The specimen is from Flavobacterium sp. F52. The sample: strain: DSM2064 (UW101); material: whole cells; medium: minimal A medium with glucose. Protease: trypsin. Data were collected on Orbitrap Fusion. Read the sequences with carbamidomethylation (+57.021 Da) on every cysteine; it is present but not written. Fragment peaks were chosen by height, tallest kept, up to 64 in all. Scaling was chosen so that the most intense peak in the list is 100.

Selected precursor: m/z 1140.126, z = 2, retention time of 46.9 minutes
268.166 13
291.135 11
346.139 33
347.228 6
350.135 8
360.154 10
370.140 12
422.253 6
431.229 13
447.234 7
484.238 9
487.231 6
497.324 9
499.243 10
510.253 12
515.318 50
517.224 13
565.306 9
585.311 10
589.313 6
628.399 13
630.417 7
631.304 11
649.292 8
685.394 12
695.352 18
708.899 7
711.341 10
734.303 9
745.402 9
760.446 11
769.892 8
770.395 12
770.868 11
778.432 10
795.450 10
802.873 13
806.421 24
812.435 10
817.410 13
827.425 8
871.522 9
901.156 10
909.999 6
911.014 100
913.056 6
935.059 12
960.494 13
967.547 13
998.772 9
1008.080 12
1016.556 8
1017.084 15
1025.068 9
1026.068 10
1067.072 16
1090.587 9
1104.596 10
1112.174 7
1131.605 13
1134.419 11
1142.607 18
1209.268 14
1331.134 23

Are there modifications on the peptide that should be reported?
None to report.

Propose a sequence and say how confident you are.
VMDIPHITNFIQELLPAVTK
Assignment confidence: 0.99

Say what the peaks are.
| m/z | ion |
|---|---|
| 911.01 | y16++ |
| 515.32 | y5+ |
| 346.14 | b3+ |
| 806.42 | b7+ |
| 1067.07 | b19++ |
| 628.40 | y6+ |
| 1131.61 | prec-NH3++ |
| 268.17 | internal PAV |
| 967.55 | y17++ |
| 770.40 | b13++ isotope |
| 1025.07 | y18++ |
| 1090.59 | y19++ |
| 769.89 | b13++ |
| 1016.56 | b18++ |
| 347.23 | y3+ |

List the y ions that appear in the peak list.
y3, y5, y6, y16, y17, y18 and y19.

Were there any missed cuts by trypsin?
No, none.